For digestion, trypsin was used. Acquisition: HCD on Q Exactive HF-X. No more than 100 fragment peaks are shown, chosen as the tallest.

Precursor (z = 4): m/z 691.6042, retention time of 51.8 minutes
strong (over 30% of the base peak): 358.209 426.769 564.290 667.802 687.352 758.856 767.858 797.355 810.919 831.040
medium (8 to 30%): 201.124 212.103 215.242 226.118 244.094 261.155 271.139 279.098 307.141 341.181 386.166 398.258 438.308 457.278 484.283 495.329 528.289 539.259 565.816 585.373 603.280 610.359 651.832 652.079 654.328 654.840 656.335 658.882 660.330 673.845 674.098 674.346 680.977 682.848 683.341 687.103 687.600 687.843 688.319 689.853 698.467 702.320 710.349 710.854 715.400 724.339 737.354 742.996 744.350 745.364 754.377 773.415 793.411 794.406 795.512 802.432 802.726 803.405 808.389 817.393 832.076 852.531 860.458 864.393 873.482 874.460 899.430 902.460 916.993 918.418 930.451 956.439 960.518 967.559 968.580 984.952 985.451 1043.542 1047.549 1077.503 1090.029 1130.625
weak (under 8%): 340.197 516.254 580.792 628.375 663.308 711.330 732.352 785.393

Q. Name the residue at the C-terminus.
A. It is lysine (K).

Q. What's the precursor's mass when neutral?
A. 2762.388 Da, calculated as (m/z − 1.00728) × 4.

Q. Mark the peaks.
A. y2 +NK 261.16, y3 +P 358.21, y4 +V 457.28, y5 +K 585.37, y6 +L 698.47, y7 +P 795.51, y7++ 398.26, y8 +G 852.53, y8++ 426.77, y9 +D 967.56, y9++ 484.28, y10 +Y 1130.63, y10++ 565.82, y13++ +LSV 715.40, y17+++ 660.33, y20+++ +KDR 793.41, y22+++ +QD 874.46, y23++++ +A 673.85, b3 +AAQ 271.14, b4 +D 386.17, b7 +KDR 785.39, b9 +YE 1077.50, b9++ 539.26, b10++ +Q 603.28, b11++ +E 667.80, b12++ +L 724.34, b13++ +S 767.86, b14++ +V 817.39, b16++ +YD 956.44, b17++ +G 984.95, b19++ +PL 1090.03, b21+++ +KV 802.73, y3-H2O 340.20, y3-NH3 341.18, b8-H2O 930.45, b13-H2O++ 758.86, b14-H2O++ 808.39, parent-H2O++++ 687.10, parent-NH3++++ 687.35, internal-LS 201.12, internal-PN 212.10, internal-QD 244.09, internal-YD 279.10, internal-PLKV 438.31, y23++++ isotope 674.10, y23++++ 2nd isotope 674.35, parent-NH3++++ isotope 687.60, b17++ isotope 985.45

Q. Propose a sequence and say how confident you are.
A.
- AAQDKDRYEQELSVYDGPLKVPNK (prob. 99%)